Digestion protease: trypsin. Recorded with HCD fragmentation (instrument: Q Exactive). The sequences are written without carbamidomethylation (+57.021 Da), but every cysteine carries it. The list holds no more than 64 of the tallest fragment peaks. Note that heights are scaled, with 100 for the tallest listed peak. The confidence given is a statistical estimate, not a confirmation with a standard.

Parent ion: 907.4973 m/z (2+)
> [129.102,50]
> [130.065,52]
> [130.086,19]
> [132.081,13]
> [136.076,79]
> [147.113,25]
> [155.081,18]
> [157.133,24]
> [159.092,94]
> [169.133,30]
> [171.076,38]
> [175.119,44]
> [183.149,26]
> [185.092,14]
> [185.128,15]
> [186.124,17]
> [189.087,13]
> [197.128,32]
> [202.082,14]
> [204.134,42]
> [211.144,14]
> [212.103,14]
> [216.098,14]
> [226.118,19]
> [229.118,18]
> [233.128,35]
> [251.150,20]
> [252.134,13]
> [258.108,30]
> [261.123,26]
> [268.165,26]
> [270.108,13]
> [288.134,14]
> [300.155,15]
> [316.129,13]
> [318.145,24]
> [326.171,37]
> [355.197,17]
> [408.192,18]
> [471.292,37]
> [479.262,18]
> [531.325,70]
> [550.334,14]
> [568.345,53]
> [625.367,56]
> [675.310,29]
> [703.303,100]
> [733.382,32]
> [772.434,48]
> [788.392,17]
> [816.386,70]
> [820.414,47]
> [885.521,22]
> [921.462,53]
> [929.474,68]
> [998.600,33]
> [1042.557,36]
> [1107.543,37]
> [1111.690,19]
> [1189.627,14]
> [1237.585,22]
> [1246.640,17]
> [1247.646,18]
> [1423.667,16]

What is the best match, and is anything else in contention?
(-17.03)-QEPLDHLLIFGPPGLGK 99%

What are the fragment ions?
147.11 y1, 204.13 y2, 471.29 y5, 568.35 y6, 625.37 y7, 772.43 y8, 885.52 y9, 998.60 y10, 1111.69 y11, 703.30 b6, 816.39 b7, 929.47 b8, 1042.56 b9, 1189.63 b10, 1246.64 b11, 129.10 y1-H2O, 130.09 y1-NH3, 186.12 y2-H2O, 675.31 a6, 788.39 a7, 252.13 int(GPP), 268.17 int(PGL), 326.17 int(PLD), 479.26 int(LDHL), 1247.65 b11 isotope

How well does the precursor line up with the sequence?
The theoretical m/z is 907.4960, which gives an error of +1.4 ppm.

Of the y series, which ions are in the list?
y1, y2, y5, y6, y7, y8, y9, y10 and y11.

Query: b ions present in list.
b6, b7, b8, b9, b10 and b11.

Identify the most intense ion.
The peak at m/z 703.303 comes from b6, that is, the first 6 residues (QEPLDH), charge 1+.